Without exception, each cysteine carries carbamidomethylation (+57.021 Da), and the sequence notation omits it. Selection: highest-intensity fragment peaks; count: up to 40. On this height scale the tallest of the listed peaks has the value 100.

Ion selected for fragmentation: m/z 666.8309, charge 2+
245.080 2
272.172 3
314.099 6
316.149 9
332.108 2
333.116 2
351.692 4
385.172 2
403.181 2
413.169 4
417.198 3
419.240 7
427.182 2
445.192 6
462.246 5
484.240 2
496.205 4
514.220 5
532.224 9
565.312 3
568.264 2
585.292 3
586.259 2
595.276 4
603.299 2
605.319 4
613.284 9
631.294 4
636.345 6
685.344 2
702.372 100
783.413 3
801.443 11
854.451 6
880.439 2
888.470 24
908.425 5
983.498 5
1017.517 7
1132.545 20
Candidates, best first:
  SLDESVPWFPR - very high, 99%
Monoisotopic mass: 1331.6510 Da
Share of listed intensity explained: 79%
Cleavages seen: 8 of 10
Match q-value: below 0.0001
Precursor neutral mass: 1331.647 Da
Order not fixed by the main ion series: S1-L2, P10-R11
Peak identities:
702.372  y5
888.470  y7
1132.545  y9
801.443  y6
316.149  b3
532.224  b5
613.284  b6-18
1017.517  y8
419.240  y3
445.192  b4
314.099  internal-DES-18
514.220  b5-18
605.319  y4
351.692  y5(2+)
631.294  b6
272.172  y2
417.198  a4
332.108  internal-DES
427.182  b4-18
603.299  a6
685.344  y5-17

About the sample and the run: The biological material was derived from Adineta vaga. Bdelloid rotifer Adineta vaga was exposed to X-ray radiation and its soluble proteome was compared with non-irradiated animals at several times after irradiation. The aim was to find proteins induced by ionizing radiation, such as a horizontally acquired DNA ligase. Sample details: material: whole animal soluble protein extract. The proteins were cleaved with trypsin. Analysis was carried out on timsTOF Pro.